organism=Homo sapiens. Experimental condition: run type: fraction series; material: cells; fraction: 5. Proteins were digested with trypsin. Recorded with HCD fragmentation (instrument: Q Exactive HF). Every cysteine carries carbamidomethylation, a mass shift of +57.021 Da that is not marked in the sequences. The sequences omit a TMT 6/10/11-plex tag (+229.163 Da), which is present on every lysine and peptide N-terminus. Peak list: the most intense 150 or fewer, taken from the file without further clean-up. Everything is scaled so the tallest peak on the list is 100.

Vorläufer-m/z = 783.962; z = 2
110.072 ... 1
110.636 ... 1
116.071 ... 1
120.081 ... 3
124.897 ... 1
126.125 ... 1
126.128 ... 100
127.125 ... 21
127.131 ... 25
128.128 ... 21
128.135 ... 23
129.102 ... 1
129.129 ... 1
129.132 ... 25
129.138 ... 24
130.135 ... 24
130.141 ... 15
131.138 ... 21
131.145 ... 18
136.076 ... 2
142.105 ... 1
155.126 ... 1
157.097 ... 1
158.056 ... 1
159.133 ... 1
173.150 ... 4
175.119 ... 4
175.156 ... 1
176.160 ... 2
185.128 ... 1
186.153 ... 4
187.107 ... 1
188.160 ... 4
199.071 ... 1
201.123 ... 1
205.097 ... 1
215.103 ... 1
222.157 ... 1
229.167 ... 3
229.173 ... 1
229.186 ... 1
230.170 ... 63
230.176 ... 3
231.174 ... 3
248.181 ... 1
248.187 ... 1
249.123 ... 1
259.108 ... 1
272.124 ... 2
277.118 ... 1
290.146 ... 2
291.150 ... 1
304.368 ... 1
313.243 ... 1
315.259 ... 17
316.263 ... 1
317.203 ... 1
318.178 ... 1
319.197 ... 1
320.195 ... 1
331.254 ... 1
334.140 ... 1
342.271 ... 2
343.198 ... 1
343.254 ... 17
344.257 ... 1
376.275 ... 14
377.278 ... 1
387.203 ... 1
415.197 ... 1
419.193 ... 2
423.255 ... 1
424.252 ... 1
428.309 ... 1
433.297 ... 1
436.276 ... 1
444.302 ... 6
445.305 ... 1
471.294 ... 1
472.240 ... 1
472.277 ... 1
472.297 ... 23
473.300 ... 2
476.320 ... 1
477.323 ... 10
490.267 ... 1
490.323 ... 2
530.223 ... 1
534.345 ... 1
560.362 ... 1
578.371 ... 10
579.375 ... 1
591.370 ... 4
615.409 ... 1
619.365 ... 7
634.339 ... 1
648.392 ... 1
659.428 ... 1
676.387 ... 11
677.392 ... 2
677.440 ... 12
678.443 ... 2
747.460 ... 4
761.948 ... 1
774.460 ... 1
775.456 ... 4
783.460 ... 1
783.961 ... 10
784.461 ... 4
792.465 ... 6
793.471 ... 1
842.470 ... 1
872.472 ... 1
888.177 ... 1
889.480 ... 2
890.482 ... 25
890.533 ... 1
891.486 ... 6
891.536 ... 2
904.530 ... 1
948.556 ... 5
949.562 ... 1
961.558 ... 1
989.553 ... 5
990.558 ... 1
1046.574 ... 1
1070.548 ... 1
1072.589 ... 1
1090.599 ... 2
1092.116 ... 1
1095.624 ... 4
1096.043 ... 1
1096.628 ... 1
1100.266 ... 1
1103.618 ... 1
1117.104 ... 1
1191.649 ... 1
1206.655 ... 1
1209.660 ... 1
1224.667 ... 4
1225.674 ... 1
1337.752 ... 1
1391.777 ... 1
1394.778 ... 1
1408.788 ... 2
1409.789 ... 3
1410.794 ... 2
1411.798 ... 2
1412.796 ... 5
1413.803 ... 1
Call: IEFGVDVTTK, 99%
Monoisotopic mass: 1565.9071 Da
Share of listed intensity explained: 87%
Backbone bonds with an ion: 9 of 9
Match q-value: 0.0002
Species: Homo sapiens
Neutral mass: 1565.909 Da
Order not fixed by the main ion series: none
Peak identities: immonium F 120.08, reporter ion 126.13, reporter ion 126.13, reporter ion 127.13, reporter ion 127.13, reporter ion 128.13, reporter ion 128.14, GV-28 internal 129.10, reporter ion 129.13, reporter ion 129.13, reporter ion 129.14, reporter ion 130.14, reporter ion 130.14, reporter ion 131.14, reporter ion 131.15, GV internal 157.10, VD-28 internal 187.11, VT internal 201.12, FG internal 205.10, VD internal 215.10, tag ion 230.17, tag ion 13C 231.17, EF-28 internal 249.12, EF-18 internal 259.11, GVD internal 272.12, EF internal 277.12, a1 315.26, a1 13C 316.26, EFG internal 334.14, b1 343.25, b1 13C 344.26, y1 376.28, y1 13C 377.28, FGVD internal 419.19, a2 444.30, a2 13C 445.31, b2 472.30, b2 13C 473.30, y2 477.32, y3-18 560.36, y3 578.37, y3 13C 579.38, a3 591.37, b3 619.37, a4 648.39, y4-18 659.43, b4 676.39, b4 13C 677.39, y4 677.44, y4 13C 678.44, a5 747.46, y5-18 774.46, b5 775.46, prec(2+) 783.96, prec(2+) 13C 784.46, y5 792.47, y5 13C 793.47, b6-18 872.47, b6 890.48, b6 13C 891.49, y6 891.54, y7 948.56, y7 13C 949.56, a7 961.56, b7 989.55, b7 13C 990.56, b8-18 1072.59, b8 1090.60, y8 1095.62, y8 13C 1096.63, b9 1191.65, y9-18 1206.66, y9 1224.67, y9 13C 1225.67